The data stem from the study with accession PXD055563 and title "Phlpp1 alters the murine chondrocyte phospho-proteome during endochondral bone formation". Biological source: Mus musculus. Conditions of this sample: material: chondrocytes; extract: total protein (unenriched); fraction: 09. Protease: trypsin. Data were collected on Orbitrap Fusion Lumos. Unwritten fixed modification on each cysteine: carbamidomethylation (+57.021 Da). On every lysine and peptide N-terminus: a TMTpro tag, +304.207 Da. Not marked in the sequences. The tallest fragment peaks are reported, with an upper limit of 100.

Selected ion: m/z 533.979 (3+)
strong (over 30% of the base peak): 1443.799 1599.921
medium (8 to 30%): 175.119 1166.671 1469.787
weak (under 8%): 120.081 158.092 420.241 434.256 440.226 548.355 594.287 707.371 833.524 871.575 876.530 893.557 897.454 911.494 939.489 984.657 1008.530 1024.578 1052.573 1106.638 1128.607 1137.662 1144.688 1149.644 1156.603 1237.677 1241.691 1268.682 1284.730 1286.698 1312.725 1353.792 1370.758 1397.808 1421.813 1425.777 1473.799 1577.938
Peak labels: -
Proposed peptide: no reliable match